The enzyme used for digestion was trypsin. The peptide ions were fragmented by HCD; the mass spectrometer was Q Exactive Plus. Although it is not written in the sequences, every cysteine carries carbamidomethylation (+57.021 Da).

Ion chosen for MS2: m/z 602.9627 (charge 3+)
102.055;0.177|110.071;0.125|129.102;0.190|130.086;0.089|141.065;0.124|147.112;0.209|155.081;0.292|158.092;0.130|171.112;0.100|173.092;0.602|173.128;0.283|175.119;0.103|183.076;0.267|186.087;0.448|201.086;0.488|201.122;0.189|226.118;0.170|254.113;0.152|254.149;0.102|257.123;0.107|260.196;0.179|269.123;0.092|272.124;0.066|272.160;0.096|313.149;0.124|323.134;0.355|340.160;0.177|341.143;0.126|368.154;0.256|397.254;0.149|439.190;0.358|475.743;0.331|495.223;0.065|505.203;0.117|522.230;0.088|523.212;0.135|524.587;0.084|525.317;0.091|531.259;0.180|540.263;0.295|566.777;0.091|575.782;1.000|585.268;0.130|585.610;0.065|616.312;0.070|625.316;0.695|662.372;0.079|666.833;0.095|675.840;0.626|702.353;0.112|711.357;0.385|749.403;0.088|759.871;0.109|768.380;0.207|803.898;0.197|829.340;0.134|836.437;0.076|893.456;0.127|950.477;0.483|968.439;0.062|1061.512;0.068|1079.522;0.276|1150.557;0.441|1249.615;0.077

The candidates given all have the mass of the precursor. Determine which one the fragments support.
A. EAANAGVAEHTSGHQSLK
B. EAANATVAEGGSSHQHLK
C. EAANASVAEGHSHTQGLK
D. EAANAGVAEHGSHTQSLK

Option B.

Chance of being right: 99%
Peak labels:
mz,ion
102.055,a1
110.071,Imm-H
129.102,y1-H2O
130.086,y1-NH3
147.112,y1
158.092,internal-AN-CO
171.112,internal-VA
173.092,a2
173.128,internal-TV-CO
183.076,b2-H2O
186.087,internal-AN
201.086,b2
201.122,internal-TV
254.113,b3-H2O
254.149,internal-ATV-H2O
257.123,internal-AAN
260.196,y2
272.124,b3
272.160,internal-ATV
368.154,b4-H2O
397.254,y3
439.190,b5-H2O
475.743,y9^2+
525.317,y4
531.259,y10-H2O^2+
540.263,y10^2+
566.777,y11-H2O^2+
575.782,y11^2+
616.312,y12-H2O^2+
625.316,y12^2+
662.372,y5
666.833,y13-H2O^2+
675.840,y13^2+
702.353,y14-H2O^2+
711.357,y14^2+
749.403,y6
759.871,y15-NH3^2+
768.380,y15^2+
803.898,y16^2+
836.437,y7
893.456,y8
950.477,y9
1061.512,y10-H2O
1079.522,y10
1150.557,y11
1249.615,y12